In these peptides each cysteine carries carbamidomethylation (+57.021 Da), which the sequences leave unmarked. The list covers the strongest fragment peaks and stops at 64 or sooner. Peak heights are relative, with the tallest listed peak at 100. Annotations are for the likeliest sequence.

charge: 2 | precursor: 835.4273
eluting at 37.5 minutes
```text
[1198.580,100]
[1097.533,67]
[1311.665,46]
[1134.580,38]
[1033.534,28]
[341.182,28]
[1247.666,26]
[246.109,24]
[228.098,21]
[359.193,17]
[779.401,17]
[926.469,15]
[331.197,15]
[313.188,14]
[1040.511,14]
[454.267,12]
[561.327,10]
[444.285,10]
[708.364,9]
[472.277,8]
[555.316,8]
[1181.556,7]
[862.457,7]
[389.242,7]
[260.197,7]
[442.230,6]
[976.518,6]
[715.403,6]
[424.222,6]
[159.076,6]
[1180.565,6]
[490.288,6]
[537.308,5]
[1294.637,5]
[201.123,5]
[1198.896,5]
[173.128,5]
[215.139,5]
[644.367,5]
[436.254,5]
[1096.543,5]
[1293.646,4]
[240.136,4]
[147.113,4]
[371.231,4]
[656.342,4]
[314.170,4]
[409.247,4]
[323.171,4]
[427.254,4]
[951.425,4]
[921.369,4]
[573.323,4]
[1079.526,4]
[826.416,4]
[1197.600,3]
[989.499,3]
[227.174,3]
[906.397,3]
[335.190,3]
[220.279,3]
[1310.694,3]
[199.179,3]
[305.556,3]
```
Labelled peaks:
mz,ion
147.113,y(1)
159.076,b(2)
173.128,int. SI-CO
199.179,int. IL-CO
201.123,int. SI
215.139,int. LT
227.174,int. IL
228.098,b(3)-H2O
246.109,b(3)
260.197,y(2)
331.197,a(4)
341.182,b(4)-H2O
359.193,b(4)
371.231,y(3)-H2O
389.242,y(3)
444.285,a(5)
454.267,b(5)-H2O
472.277,b(5)
490.288,y(4)
555.316,b(6)-H2O
561.327,y(5)
573.323,b(6)
644.367,y(6)-CH4SO
656.342,y(12)²⁺
708.364,y(6)
715.403,y(7)-CH4SO
779.401,y(7)
826.416,precursor-H2O²⁺
926.469,y(8)
976.518,y(9)-CH4SO
1033.534,y(10)-CH4SO
1040.511,y(9)
1079.526,y(10)-H2O
1097.533,y(10)
1134.580,y(11)-CH4SO
1180.565,b(12)
1181.556,y(11)-NH3
1198.580,y(11)
1247.666,y(12)-CH4SO
1293.646,y(12)-H2O
1294.637,y(12)-NH3
1311.665,y(12)
Assignment: TGSILTGNFAM[Oxidation]ATQ[Deamidated]IK
Conf.: 99%
Lower-ranked matches: none
Formula: C72H120N18O25S
Precursor mass error: +0.5 ppm
Matched intensity: 86%
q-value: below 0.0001
From protein: D-alanyl-D-alanine carboxypeptidase (FEAC_08450, A0A0D8FWD0)
Protein positions: 273-288
Residues the ladder does not order: T1-G2

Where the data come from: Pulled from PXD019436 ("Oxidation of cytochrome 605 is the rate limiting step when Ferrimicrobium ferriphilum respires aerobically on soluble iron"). The sample was obtained from Ferrimicrobium acidiphilum DSM 19497. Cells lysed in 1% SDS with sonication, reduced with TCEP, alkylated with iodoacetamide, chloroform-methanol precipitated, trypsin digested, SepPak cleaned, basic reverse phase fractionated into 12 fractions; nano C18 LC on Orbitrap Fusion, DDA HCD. Sample conditions: strain: DSM 19497; material: cells. Protease used: trypsin. Tandem mass spectra were obtained on Orbitrap Fusion by means of HCD fragmentation.